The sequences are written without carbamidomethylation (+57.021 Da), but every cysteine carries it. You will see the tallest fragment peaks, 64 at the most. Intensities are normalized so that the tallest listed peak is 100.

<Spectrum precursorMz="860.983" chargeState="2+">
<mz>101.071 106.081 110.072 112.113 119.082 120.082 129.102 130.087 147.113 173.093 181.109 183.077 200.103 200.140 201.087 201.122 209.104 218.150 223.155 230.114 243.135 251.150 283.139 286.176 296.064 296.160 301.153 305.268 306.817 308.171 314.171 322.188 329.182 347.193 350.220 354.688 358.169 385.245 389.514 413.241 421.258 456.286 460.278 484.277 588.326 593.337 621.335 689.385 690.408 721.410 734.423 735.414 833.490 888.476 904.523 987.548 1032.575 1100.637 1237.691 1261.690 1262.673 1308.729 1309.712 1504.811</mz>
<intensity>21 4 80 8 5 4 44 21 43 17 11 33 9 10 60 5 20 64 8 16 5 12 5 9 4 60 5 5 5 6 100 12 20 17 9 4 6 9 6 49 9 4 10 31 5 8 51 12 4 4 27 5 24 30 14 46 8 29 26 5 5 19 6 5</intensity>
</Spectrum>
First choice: [+26.0157]-SSLVAHLVAQTQLEAK
Probability correct: 0.90
Other contenders: none
Calculated monoisotopic mass: 1719.9519 Da; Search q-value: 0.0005; Species: Cupriavidus necator; Neutral mass: 1719.951 Da
Assigned peaks:
101.071  imm Q
110.072  imm H
129.102  y1-18
130.087  y1-17
147.113  y1
173.093  a2
181.109  AH-28 internal
183.077  b2-18
200.103  AQ internal
200.140  y2-18
201.087  b2
201.122  y2-17
209.104  AH internal
218.150  y2
223.155  HL-28 internal
230.114  QT internal
243.135  LE internal
251.150  HL internal
283.139  AQT-18 internal
286.176  a3
296.160  b3-18
301.153  AQT internal
308.171  VAH internal
314.171  b3
322.188  AHL internal
329.182  y3-18
347.193  y3
350.220  HLV internal
358.169  QTQ internal
385.245  a4
413.241  b4
421.258  LVAH internal
456.286  a5
460.278  y4
484.277  b5
593.337  a6
621.335  b6
689.385  y6
734.423  b7
833.490  b8
888.476  y8
904.523  b9
987.548  y9
1032.575  b10
1100.637  y10
1237.691  y11
1261.690  b12
1308.729  y12

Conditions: The biological source of the sample is Cupriavidus necator H16. Promoter pull-down assays with crude protein extracts of a Ralstonia eutropha (Cupriavidus necator) H16-derived PHA copolymer-producing strain were used to find putative transcriptional regulators of the phasin gene phaP1 and the depolymerase genes phaZ3 and phaZ5. Extracts came from the growth phase (24 h, basal PHA) and the PHA-accumulation phase (72 h) on canola oil. The sample: strain: Re2058/pCB113 (derived from H16); material: promoter pull-down eluate from crude protein extract; medium: mineral salts medium with canola oil and urea; treatment: promoter DNA pull-down. The enzyme used for digestion was trypsin. The instrument in this experiment was Q Exactive HF. Note that fragments of known charge are reported as if singly charged.